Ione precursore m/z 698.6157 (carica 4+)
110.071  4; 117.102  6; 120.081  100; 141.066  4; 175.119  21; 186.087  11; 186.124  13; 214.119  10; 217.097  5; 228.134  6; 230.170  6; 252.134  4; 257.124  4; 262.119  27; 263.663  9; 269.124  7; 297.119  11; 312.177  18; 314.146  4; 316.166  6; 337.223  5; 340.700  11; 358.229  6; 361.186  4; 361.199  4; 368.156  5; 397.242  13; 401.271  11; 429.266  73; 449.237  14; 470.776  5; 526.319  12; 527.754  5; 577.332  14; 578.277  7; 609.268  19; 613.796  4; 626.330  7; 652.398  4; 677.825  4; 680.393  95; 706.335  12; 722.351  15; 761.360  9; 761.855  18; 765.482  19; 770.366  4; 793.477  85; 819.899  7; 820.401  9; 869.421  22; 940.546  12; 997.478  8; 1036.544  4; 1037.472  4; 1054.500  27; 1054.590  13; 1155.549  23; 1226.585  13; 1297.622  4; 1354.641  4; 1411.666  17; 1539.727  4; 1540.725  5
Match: (+229.16)-AGAPPGLFNVVQGGAATGQFLC(+57.02)HHR - 99%
Calculated monoisotopic mass: 2790.4339 Da
Error: -0.1 ppm
Matched intensity: 88%
Backbone bonds with an ion: 22 of 24
Taxon: Mus musculus
Measured neutral mass: 2790.434 Da
Residues whose order the peaks leave open: A1-G2, P5-G6
Annotated peaks:
mz,ion
175.119,y1
312.177,y2
449.237,y3
609.268,y4
722.351,y5
869.421,y6
997.478,y7
1054.500,y8
527.754,y8(2+)
1155.549,y9
578.277,y9(2+)
1226.585,y10
613.796,y10(2+)
1297.622,y11
1354.641,y12
677.825,y12(2+)
1411.666,y13
706.335,y13(2+)
1539.727,y14
770.366,y14(2+)
819.899,y15(2+)
358.229,b2
429.266,b3
526.319,b4
680.393,b6
793.477,b7
940.546,b8
1054.590,b9
1037.472,y8-NH3
761.360,y14-H2O(2+)
761.855,y14-NH3(2+)
401.271,a3
652.398,a6
765.482,a7
186.087,int QG
186.124,int NV-CO
214.119,int NV
228.134,int VQ
252.134,int PPG
257.124,int GGAA
262.119,int FN
314.146,int QGGA
361.186,int FNV
626.330,int PPGLFN
110.071,imm(H)
120.081,imm(F)
230.170,intact tag
820.401,y15(2+) M+1
1540.725,y14 M+1

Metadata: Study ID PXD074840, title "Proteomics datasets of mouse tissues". Sample organism: Mus musculus. Tissue-resolved proteome and N-glycoproteome atlas of adult male and female C57BL/6N mice across many tissues. Each tissue was analysed as a TMT 11-plex set of five males and five females plus a pooled reference. Recorded for this sample: strain: C57BL/6N; sex: male and female mixed in TMT set. The sample was digested using trypsin. Instrument: Orbitrap Exploris 240 (fragmentation by HCD).